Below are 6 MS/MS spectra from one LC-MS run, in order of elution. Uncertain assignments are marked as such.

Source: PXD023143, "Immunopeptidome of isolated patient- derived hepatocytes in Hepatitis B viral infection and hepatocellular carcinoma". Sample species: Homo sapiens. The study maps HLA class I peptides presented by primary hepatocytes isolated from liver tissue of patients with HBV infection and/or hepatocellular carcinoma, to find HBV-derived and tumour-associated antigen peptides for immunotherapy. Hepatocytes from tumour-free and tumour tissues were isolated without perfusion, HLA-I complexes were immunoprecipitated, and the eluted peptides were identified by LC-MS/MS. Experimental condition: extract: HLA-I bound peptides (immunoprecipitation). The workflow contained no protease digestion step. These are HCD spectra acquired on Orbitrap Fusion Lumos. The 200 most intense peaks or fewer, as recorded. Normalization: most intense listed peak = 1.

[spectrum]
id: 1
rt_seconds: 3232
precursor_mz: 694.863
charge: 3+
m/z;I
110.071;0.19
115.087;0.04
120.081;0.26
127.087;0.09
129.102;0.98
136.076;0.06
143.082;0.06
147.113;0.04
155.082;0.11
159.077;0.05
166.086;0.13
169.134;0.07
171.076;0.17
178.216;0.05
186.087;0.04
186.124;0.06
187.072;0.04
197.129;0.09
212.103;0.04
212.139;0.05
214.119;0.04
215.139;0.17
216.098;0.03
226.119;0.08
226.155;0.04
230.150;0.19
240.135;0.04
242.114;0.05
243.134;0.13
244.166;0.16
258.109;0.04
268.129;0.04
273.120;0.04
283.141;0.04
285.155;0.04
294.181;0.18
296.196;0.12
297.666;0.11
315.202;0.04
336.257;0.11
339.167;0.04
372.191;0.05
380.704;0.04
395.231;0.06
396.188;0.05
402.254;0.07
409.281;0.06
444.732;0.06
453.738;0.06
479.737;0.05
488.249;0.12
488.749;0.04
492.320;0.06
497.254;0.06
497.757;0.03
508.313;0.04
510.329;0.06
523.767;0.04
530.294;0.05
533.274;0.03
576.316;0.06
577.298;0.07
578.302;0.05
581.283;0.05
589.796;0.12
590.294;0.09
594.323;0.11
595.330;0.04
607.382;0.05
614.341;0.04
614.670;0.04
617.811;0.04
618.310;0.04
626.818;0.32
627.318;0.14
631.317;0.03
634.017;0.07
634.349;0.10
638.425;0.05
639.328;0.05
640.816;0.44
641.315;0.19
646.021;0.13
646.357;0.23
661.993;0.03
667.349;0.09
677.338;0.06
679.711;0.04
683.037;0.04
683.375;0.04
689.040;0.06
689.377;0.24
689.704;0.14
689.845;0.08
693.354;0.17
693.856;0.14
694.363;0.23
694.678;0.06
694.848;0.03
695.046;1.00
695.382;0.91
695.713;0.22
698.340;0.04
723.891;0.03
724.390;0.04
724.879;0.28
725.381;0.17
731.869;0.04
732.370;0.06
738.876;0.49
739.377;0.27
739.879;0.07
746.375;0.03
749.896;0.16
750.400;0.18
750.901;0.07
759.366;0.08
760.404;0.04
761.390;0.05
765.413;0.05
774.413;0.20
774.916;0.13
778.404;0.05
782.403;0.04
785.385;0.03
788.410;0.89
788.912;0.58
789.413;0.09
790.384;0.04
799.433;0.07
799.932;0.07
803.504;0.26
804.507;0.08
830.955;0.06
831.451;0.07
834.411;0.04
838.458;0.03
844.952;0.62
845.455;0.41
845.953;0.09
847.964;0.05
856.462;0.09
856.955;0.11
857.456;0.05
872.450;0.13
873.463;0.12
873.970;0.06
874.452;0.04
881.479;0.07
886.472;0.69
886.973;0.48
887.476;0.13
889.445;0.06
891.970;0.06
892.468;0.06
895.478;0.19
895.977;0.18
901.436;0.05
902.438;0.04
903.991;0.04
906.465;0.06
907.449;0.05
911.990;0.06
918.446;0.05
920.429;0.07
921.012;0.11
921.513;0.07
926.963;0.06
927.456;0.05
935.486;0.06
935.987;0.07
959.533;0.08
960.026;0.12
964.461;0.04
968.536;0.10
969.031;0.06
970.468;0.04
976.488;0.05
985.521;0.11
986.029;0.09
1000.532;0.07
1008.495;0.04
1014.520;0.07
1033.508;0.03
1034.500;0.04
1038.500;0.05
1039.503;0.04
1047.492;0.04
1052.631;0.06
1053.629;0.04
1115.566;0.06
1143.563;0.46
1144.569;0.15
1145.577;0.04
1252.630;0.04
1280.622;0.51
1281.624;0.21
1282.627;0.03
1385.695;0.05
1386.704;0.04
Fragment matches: none
Best match: not identified
Seems to contain ions of: LEEATRVSQEHPVVLTKF (3+, m/z 695.05): y1 166.086, b2 243.134, y2 294.181, y3 395.231, y4 508.313, y5 607.382, b7 799.433, y7 803.504, b9 1014.520, b10 1143.563, b11 1280.622

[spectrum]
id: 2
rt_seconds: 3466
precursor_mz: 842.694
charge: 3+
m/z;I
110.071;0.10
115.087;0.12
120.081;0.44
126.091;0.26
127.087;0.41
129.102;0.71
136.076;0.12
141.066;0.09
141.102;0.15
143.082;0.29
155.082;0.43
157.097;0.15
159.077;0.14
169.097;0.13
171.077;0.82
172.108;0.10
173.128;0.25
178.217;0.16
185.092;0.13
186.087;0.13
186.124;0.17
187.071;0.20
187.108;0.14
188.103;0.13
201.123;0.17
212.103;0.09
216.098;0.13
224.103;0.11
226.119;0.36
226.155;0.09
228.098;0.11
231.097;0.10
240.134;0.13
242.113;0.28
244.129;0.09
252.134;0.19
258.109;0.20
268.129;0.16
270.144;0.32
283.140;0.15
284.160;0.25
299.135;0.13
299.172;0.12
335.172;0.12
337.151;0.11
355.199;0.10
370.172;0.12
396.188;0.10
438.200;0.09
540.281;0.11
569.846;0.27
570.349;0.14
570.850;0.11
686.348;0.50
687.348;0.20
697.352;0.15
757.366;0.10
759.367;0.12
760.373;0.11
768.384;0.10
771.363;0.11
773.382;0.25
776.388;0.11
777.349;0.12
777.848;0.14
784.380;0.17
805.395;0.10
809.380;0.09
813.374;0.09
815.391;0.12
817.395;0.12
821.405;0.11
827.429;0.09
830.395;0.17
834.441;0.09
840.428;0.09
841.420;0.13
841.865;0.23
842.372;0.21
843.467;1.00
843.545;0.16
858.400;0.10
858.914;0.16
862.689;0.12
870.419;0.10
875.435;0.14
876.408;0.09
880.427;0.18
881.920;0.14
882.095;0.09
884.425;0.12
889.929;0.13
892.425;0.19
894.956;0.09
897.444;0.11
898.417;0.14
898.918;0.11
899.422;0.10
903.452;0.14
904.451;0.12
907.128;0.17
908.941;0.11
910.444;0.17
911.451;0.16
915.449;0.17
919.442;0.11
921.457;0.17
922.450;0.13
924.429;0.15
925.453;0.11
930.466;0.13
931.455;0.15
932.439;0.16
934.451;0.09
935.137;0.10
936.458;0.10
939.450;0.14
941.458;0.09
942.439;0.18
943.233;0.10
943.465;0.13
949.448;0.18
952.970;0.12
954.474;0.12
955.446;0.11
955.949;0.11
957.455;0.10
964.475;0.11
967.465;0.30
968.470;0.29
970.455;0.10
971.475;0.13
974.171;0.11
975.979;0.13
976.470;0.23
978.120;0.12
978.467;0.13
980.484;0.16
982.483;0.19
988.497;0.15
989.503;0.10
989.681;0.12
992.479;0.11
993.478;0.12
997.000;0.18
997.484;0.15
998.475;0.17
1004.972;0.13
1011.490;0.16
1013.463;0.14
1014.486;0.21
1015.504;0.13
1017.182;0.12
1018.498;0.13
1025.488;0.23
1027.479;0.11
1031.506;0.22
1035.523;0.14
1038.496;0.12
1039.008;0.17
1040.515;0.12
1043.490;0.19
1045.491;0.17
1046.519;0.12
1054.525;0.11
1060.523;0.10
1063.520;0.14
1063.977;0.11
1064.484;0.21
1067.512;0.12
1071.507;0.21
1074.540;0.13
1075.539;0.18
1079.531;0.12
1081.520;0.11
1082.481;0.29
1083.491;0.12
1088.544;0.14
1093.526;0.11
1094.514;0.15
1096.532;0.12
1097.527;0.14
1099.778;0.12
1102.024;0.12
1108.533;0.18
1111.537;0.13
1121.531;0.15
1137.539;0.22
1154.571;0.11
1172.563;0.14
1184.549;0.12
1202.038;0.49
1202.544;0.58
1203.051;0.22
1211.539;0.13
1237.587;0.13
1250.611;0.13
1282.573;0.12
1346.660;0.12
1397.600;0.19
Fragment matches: none
Best match: no confident match

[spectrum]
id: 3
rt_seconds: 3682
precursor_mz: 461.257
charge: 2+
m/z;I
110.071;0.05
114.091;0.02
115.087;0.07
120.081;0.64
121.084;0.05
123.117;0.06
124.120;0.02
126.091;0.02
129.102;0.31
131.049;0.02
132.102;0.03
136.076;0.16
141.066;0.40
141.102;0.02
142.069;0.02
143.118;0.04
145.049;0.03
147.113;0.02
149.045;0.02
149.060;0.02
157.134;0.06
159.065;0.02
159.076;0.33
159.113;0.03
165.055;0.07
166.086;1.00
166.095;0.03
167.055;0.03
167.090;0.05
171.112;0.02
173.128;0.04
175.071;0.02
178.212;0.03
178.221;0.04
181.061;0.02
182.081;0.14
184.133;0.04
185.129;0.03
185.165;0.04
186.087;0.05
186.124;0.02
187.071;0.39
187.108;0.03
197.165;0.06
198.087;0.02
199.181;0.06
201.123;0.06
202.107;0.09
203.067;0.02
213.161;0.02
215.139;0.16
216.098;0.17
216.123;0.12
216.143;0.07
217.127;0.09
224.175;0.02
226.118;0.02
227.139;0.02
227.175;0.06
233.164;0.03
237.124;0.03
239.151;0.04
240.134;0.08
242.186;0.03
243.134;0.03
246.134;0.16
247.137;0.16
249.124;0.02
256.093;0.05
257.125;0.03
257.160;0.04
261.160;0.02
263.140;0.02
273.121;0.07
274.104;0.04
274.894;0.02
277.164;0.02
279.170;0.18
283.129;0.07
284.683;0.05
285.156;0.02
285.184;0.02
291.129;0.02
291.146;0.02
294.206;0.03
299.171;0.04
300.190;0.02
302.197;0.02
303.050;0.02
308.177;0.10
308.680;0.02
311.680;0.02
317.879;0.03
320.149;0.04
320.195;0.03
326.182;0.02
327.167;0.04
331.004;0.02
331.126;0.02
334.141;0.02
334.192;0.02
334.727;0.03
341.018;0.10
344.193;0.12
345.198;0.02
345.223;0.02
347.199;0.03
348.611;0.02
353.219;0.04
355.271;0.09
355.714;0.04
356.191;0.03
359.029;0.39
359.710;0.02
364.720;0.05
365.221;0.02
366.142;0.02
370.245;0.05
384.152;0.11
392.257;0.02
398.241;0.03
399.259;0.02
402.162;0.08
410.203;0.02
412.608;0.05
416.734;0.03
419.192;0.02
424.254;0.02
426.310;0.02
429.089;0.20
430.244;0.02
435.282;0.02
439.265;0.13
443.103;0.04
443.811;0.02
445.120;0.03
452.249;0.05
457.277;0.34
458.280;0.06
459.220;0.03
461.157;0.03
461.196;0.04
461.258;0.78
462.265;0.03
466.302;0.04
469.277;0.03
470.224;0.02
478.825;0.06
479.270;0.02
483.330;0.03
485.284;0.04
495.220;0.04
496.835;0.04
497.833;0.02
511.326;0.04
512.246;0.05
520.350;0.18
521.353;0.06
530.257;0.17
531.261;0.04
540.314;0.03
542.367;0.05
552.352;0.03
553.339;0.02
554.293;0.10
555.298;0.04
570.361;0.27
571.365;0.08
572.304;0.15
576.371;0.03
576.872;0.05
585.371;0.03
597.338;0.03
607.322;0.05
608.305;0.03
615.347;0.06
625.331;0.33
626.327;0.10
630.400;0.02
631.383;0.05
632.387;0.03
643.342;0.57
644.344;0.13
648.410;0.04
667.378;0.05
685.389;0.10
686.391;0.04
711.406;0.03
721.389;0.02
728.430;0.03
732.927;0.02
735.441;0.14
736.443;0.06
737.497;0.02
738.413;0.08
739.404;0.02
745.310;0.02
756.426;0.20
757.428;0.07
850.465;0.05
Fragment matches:
166.086 y1 +F
279.170 y2 +L
392.257 y3 +L
520.350 y4 +K
648.410 y5 +Q
735.441 y6 +S
850.465 y7 +D
187.071 b2 +AD
274.104 b3 +S
402.162 b4 +Q
530.257 b5 +K
643.342 b6 +L
756.426 b7 +L
261.160 y2-H2O
631.383 y5-NH3
359.710 y6-NH3++
416.734 y7-H2O++
256.093 b3-H2O
384.152 b4-H2O
512.246 b5-H2O
625.331 b6-H2O
738.413 b7-H2O
739.404 b7-NH3
159.076 a2
615.347 a6
728.430 a7
452.249 prec-H2O++
461.258 prec++
175.071 int. DS-CO
198.087 int. SQ-H2O
199.181 int. LL-CO
203.067 int. DS
216.098 int. SQ
227.175 int. LL
242.186 int. KL
257.160 int. QK
326.182 int. SQK-H2O
331.126 int. DSQ
344.193 int. SQK
355.271 int. KLL
370.245 int. QKL
457.277 int. SQKL
459.220 int. DSQK
483.330 int. QKLL
120.081 imm(F)
121.084 imm(F) M+1
167.090 y1 M+1
345.198 int. SQK M+1
458.280 int. SQKL M+1
521.353 y4 M+1
531.261 b5 M+1
632.387 y5-NH3 M+1
644.344 b6 M+1
736.443 y6 M+1
757.428 b7 M+1
Best match: ADSQKLLF - very high, 98%

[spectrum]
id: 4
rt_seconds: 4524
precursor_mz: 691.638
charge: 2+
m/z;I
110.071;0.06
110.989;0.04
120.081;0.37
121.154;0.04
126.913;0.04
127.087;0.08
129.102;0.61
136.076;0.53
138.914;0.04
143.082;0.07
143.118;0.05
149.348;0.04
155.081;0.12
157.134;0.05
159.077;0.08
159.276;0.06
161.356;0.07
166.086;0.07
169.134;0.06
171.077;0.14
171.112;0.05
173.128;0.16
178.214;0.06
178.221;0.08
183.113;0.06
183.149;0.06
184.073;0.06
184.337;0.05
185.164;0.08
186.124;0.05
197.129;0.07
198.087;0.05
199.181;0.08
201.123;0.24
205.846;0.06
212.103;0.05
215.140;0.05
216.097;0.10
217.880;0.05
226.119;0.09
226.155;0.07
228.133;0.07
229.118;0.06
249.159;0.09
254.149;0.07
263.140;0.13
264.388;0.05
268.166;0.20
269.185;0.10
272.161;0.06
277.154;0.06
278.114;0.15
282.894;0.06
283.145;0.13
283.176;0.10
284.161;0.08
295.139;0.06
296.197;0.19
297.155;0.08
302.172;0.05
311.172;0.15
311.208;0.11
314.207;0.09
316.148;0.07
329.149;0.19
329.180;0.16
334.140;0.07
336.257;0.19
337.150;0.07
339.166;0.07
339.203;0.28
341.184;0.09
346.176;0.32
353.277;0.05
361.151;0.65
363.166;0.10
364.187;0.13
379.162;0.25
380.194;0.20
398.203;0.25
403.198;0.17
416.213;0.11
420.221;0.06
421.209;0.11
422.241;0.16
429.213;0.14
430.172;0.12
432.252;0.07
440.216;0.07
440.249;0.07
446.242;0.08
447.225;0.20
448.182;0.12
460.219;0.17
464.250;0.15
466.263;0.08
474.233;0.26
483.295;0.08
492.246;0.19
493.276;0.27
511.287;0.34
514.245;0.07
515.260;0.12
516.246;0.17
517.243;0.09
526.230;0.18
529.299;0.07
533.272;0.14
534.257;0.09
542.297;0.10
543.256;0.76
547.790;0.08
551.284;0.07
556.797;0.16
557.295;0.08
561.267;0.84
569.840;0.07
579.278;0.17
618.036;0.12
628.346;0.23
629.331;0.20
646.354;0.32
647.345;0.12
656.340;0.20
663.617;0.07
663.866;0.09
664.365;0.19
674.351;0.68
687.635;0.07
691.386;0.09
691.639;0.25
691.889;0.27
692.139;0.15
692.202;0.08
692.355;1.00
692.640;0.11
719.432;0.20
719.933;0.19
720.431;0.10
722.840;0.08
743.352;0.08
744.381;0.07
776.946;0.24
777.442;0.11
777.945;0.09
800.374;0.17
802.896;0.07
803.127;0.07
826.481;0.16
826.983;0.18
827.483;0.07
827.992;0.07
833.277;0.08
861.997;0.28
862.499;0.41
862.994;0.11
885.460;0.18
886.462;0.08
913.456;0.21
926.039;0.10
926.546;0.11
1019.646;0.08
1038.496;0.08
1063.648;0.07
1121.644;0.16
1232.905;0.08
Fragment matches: none
Best match: no confident match

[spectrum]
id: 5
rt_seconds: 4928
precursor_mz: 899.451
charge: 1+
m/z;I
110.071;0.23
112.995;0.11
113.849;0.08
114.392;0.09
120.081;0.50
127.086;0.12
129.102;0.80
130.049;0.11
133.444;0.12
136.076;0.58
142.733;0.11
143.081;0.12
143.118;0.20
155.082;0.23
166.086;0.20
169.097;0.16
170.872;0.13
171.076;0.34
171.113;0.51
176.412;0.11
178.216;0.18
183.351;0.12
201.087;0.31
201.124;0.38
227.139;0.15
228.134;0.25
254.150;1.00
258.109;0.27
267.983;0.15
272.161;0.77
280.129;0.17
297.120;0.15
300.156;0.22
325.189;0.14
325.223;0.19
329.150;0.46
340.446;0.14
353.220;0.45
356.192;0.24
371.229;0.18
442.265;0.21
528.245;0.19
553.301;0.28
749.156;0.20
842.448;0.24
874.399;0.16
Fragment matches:
166.086 y1 +F
329.150 y2 +Y
171.113 b2 +GL
272.161 b3 +T
371.229 b4 +V
442.265 b5 +A
353.220 b4-H2O
553.301 b6-H2O
143.118 a2
300.156 int. VAE
120.081 imm(F)
136.076 imm(Y)
Best match: GLTVAEYF - high, 95%

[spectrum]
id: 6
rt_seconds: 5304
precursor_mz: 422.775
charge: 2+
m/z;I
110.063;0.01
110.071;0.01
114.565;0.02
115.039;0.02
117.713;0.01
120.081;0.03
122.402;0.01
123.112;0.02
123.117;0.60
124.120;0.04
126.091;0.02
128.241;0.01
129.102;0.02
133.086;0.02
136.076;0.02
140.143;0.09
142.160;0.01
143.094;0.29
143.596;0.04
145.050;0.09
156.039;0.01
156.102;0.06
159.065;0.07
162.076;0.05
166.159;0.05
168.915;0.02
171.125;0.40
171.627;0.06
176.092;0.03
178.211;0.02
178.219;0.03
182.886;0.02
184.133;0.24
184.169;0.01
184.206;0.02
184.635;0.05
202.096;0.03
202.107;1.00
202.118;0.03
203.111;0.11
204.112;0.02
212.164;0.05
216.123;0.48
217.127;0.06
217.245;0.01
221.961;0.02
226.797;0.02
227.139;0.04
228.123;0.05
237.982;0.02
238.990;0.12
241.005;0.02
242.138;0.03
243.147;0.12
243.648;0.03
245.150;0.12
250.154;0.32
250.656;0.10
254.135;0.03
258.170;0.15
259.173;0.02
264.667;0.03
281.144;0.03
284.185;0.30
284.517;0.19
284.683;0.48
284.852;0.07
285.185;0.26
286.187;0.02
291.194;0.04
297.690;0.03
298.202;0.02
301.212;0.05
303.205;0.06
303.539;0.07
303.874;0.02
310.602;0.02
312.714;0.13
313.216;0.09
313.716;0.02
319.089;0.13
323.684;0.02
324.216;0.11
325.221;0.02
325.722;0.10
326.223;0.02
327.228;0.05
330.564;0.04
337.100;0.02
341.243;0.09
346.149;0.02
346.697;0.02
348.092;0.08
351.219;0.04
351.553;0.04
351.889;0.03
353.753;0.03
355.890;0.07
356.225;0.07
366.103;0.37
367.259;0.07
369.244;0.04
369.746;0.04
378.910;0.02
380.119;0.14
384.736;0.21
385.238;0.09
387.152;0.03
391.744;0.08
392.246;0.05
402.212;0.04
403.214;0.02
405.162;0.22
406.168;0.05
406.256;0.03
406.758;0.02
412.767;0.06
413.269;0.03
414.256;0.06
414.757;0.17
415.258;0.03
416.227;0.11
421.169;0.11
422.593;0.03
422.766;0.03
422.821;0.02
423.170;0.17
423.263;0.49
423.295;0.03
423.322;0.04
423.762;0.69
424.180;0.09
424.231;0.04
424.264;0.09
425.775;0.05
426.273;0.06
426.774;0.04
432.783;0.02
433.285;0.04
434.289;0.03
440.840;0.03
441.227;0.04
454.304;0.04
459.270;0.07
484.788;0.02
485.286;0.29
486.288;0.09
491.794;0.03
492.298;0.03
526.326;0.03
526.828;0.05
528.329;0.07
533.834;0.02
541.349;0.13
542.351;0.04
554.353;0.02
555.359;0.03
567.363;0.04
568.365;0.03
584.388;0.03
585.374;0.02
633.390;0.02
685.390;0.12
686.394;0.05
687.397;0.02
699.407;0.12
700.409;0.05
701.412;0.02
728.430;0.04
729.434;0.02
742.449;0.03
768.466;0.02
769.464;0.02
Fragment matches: none
Best match: not identified